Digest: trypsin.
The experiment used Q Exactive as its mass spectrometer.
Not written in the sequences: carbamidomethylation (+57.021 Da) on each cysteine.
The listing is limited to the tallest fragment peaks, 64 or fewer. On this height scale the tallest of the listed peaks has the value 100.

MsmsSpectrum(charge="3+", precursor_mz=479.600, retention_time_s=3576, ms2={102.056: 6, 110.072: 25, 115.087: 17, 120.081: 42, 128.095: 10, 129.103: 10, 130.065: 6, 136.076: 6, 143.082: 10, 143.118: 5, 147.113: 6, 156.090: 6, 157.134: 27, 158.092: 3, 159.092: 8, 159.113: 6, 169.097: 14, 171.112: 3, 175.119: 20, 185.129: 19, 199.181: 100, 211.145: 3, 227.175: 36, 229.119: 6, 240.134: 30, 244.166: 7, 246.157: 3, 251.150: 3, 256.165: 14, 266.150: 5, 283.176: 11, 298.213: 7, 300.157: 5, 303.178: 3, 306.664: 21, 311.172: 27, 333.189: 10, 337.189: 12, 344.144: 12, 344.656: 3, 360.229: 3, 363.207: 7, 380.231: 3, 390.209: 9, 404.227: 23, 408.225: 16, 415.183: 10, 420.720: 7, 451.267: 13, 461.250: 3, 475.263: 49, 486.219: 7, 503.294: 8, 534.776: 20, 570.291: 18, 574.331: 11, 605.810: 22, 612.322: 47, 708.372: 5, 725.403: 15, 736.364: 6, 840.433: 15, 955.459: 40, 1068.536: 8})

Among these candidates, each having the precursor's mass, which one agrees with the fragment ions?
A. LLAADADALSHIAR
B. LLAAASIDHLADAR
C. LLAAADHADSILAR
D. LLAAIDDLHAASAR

D, i.e. LLAAIDDLHAASAR. Tally of matched b and y ions: 8 for A, 9 for B, 8 for C and 18 for D.

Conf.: high
Peak assignments:
- 199.181: a(2)
- 475.263: y(5)
- 612.322: y(6)
- 955.459: y(9)
- 227.175: b(2)
- 157.134: int LA-CO
- 110.072: Imm-H
- 404.227: y(4)
- 605.810: y(12) 2+
- 306.664: y(6) 2+
- 534.776: y(10) 2+
- 175.119: y(1)
- 185.129: int LA
- 570.291: y(11) 2+
- 115.087: int AA-CO
- 725.403: y(7)
- 840.433: y(8)
- 256.165: int LAA
- 344.144: int IDD
- 143.082: int AA
- 415.183: int AIDD
- 333.189: y(3)
- 1068.536: y(10)
- 298.213: b(3)
- 420.720: y(8) 2+
- 363.207: y(7) 2+
- 229.119: int ID
- 300.157: int AID
- 158.092: y(1)-NH3
- 251.150: int LH
- 246.157: y(2)